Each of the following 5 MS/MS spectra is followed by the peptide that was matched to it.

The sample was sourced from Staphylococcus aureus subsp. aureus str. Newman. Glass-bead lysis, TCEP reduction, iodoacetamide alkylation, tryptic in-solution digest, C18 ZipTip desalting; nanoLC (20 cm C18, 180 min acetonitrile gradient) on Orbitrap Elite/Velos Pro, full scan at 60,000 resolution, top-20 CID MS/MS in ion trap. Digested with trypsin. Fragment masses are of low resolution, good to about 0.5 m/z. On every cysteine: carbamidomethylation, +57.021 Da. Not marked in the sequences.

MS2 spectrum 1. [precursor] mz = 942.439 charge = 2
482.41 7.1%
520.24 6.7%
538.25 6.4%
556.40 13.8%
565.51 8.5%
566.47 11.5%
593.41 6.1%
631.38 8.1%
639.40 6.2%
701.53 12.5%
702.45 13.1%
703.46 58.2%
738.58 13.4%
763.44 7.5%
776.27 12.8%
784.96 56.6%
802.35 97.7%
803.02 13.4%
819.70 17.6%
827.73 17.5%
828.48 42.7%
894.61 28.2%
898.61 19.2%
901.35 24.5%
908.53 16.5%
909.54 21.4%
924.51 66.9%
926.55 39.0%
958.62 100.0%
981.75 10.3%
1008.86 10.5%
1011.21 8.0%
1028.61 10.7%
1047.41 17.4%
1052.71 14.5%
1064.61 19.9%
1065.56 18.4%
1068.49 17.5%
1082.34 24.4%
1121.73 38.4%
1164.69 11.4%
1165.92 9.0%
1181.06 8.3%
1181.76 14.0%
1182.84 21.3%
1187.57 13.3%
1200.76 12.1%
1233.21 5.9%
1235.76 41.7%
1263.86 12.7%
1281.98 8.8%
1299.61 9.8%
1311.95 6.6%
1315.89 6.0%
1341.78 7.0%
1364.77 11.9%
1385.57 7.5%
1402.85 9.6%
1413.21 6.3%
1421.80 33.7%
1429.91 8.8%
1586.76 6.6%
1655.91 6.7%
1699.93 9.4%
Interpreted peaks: [(520.24, "b5"), (556.40, "y4"), (631.38, "b6-H2O"), (702.45, "y12-H2O++"), (703.46, "y5"), (763.44, "b7"), (784.96, "y13++"), (802.35, "y6"), (819.70, "y14-H2O++"), (828.48, "y14++"), (908.53, "b8-H2O"), (909.54, "b8-NH3"), (926.55, "b8"), (958.62, "y8"), (1064.61, "b10-H2O"), (1121.73, "y9"), (1164.69, "b11-NH3"), (1181.76, "b11"), (1235.76, "y10"), (1364.77, "y11"), (1421.80, "y12"), (1586.76, "b14"), (1655.91, "y14"), (1699.93, "b15")]
Top candidate: DLSFGENYGVVM[+15.9949]EELR[+10.0083]
Confidence in the match: 99%
Other candidates: none
Calculated monoisotopic mass: 1882.8646 Da | Precursor neutral mass: 1882.863 Da

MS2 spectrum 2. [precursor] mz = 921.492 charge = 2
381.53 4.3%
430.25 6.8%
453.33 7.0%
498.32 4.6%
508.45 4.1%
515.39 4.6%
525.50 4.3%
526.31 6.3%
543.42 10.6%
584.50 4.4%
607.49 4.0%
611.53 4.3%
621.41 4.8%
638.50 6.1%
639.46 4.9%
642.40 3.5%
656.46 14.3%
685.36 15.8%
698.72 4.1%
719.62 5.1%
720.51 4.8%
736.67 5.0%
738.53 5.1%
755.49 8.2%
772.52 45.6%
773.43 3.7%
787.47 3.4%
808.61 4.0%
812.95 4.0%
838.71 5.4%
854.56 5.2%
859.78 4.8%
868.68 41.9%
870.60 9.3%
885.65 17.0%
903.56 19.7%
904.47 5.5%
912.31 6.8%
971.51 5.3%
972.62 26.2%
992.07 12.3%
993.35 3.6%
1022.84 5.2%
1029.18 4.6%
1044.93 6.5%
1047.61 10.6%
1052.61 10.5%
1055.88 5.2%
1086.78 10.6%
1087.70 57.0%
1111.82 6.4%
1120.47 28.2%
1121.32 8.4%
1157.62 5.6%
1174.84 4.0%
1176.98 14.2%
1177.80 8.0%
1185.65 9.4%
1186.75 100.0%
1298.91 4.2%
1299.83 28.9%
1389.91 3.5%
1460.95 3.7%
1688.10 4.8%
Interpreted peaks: [(430.25, "b4"), (453.33, "y4"), (515.39, "a5"), (525.50, "b5-H2O"), (526.31, "b5-NH3"), (543.42, "b5"), (584.50, "y5"), (638.50, "b6-H2O"), (656.46, "b6"), (685.36, "y6"), (738.53, "b7-NH3"), (755.49, "b7"), (772.52, "y7"), (773.43, "y7 13C"), (870.60, "b8"), (885.65, "y8"), (972.62, "y9"), (1052.61, "b10-H2O"), (1087.70, "y10"), (1157.62, "b11"), (1186.75, "y11"), (1299.83, "y12"), (1389.91, "b13"), (1460.95, "b14"), (1688.10, "b16")]
Top candidate: ISNDLIVDSISTMANIK[+8.0142]
Confidence in the match: 99%
Other candidates: none
Calculated monoisotopic mass: 1840.9696 Da | Precursor neutral mass: 1840.969 Da

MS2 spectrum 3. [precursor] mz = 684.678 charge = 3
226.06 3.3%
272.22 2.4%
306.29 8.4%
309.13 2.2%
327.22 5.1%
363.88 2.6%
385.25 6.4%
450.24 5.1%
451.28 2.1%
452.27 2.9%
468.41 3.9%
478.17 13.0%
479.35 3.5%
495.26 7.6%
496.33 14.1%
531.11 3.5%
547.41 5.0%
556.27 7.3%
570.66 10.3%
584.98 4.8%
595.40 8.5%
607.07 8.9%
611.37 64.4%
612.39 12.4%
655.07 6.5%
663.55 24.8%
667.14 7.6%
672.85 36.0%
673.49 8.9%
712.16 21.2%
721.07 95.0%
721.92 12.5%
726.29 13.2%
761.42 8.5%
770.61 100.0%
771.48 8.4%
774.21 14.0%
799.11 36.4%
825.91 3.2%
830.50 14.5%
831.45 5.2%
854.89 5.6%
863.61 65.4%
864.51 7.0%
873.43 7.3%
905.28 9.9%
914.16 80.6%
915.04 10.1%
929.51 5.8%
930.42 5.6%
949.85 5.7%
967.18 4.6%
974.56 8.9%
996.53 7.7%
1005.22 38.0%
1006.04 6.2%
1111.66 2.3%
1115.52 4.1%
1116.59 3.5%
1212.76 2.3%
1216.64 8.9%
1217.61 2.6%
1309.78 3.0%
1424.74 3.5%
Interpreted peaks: [(226.06, "b2"), (272.22, "y2"), (306.29, "y5++"), (309.13, "b3-H2O"), (327.22, "b3"), (363.88, "y6++"), (385.25, "y3"), (495.26, "b4-H2O"), (496.33, "y4-H2O or b4-NH3"), (547.41, "y9-H2O++"), (556.27, "y9++"), (595.40, "b5-NH3"), (607.07, "y10++"), (611.37, "y5"), (663.55, "y11++"), (712.16, "y12-H2O++ or b12-H2O++"), (721.07, "y12++"), (726.29, "y6"), (770.61, "y13++"), (863.61, "y14++"), (873.43, "y7"), (905.28, "y15-H2O++"), (914.16, "y15++"), (949.85, "y16++"), (974.56, "y8"), (1111.66, "y9"), (1212.76, "y10"), (1424.74, "b12-NH3")]
Top candidate: [+26.0157]-QATWVDLTHTFDPEIPR
Confidence in the match: 85%
Other candidates: none
Calculated monoisotopic mass: 2051.0112 Da | Precursor neutral mass: 2051.012 Da

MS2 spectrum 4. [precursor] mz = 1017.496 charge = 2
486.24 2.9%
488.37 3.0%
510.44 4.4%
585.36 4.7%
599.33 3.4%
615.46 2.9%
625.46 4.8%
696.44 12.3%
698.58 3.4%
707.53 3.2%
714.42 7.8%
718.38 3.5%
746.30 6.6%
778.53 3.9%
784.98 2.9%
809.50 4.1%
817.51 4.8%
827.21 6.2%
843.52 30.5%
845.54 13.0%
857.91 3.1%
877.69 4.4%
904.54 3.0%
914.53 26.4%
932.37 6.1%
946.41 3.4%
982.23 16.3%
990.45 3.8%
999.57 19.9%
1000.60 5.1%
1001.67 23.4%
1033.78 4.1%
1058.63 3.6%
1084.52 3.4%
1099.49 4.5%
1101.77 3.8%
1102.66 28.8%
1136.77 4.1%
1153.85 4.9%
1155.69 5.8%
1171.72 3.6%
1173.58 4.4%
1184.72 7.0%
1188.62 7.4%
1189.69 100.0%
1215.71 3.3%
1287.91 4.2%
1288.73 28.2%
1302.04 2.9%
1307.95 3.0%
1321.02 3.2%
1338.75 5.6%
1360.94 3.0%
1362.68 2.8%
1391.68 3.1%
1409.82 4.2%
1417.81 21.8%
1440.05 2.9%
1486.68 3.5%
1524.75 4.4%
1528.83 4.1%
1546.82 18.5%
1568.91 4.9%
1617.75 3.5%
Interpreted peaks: [(488.37, "b5"), (510.44, "y4"), (599.33, "b6-H2O"), (625.46, "y5"), (696.44, "y6"), (718.38, "a7"), (746.30, "b7"), (809.50, "y15++"), (817.51, "a8"), (843.52, "y7"), (845.54, "b8"), (914.53, "y8"), (932.37, "b9"), (1001.67, "y9"), (1102.66, "y10"), (1171.72, "y11-H2O"), (1173.58, "b12-H2O"), (1189.69, "y11"), (1288.73, "y12"), (1338.75, "b13"), (1391.68, "b14-H2O"), (1409.82, "b14"), (1417.81, "y13"), (1524.75, "b15"), (1528.83, "y14-H2O"), (1546.82, "y14")]
Top candidate: LMDGAEEVSTSAFADELIK[+8.0142]
Confidence in the match: 99%
Other candidates: none
Calculated monoisotopic mass: 2032.9754 Da | Precursor neutral mass: 2032.977 Da

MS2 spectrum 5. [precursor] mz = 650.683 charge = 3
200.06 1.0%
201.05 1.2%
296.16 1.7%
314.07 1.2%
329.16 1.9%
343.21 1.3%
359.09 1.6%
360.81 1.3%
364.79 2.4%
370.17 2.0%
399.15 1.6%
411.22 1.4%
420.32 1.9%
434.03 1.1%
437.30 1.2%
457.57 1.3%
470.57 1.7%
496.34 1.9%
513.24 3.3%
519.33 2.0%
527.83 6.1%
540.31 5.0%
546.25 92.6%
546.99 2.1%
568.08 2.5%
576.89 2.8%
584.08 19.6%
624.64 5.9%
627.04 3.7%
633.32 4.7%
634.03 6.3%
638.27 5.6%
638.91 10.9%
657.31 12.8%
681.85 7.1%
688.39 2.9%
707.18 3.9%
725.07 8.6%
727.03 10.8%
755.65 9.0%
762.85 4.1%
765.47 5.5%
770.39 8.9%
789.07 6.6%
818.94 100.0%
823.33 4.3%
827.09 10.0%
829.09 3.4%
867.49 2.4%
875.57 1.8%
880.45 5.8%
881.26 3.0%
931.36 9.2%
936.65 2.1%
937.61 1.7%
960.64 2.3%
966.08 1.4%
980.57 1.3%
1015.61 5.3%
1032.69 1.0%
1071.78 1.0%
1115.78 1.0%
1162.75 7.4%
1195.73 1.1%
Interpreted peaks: [(513.24, "y4"), (527.83, "y9++"), (546.25, "y15+++"), (584.08, "y16+++ or y10++"), (634.03, "y11++"), (657.31, "y6"), (727.03, "y13++"), (765.47, "b8-H2O"), (770.39, "y7"), (818.94, "y15++"), (1015.61, "b10-H2O")]
Top candidate: EALPSDAVIHFIGSLQSR[+10.0083]
Confidence in the match: 99%
Other candidates: none
Calculated monoisotopic mass: 1949.0246 Da | Precursor neutral mass: 1949.027 Da